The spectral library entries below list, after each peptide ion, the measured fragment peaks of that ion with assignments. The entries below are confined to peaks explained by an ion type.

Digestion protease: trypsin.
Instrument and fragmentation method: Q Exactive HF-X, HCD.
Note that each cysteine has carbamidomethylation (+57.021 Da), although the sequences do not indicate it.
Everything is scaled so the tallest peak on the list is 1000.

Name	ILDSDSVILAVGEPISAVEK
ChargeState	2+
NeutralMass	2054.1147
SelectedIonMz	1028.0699
mz	Rel. Int.	assignment
147.115	96	y1
199.183	178	a2
227.179	175	b2
258.147	64	y2-H2O
276.159	82	y2
282.186	97	int. SVI-H2O
284.129	184	int. GEP
298.218	58	int. ILA
300.197	66	int. SVI
342.209	97	b3
375.231	112	y3
383.198	225	int. VGEP
389.174	95	int. SDSV
429.238	59	b4
431.182	103	int. LDSD
446.268	104	y4
468.288	235	int. PISAV
526.261	57	b5-H2O
533.301	278	y5
544.271	124	b5
597.331	116	int. PISAVE
613.287	98	b6-H2O
631.301	96	b6
702.373	76	a7
712.359	306	b7-H2O
730.372	493	b7
743.440	651	y7
825.449	141	b8-H2O
843.458	245	b8
872.485	169	y8
929.507	1000	y9
956.545	84	b9
1099.615	694	y11
1212.700	553	y12
1325.786	444	y13
1424.844	64	y14
1425.856	66	y14 13C
$$$$
Probability correct: 90%